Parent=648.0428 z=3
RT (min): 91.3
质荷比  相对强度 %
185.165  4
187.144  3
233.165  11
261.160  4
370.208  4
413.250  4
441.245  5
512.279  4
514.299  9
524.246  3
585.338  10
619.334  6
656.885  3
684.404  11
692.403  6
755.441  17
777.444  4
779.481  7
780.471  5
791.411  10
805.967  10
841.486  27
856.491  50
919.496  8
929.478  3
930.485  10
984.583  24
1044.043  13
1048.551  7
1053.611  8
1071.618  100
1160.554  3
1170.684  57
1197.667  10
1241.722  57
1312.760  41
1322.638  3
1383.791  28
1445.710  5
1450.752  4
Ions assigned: y4 = 514.30 | y5 = 585.34 | y6 = 684.40 | y7 = 755.44 | y8 = 856.49 | y9 = 984.58 | y10 = 1071.62 | y11 = 1170.68 | y12 = 1241.72 | y13 = 1312.76 | y13^2 = 656.89 | y14 = 1383.79 | y14^2 = 692.40 | y17^2 = 805.97 | y18^2 = 841.49 | b2 = 261.16 | y10-18 = 1053.61 | a2 = 233.17
Putative peptide: FLAGGIAAAVSKTAVAPIER (near certain)
Explained intensity: 79%
Cleavages seen: 13 of 19
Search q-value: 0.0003
Precursor neutral mass: 1941.107 Da
Order taken from the database: F1-L2, G4-I6, P17-R20

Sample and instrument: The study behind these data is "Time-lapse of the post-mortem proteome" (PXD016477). The sample was sourced from Mus musculus. This study follows the proteome of the mouse mandible (dentary) through post-mortem time to see which cellular pathways persist or change after death. Dentaries from adult male mice kept at 21 °C after death were collected at 1, 3, 6, 24, 96, 168 and 720 h post-mortem, with three or four dentaries per time point, and compared by label-free spectral counting. Recorded for this sample: strain: CBB6F1; material: mandible (dentary); genotype: wild type; treatment: post-mortem at 21 °C; time: 24 h post-mortem. Proteolysis: trypsin. Acquisition instrument: Q Exactive.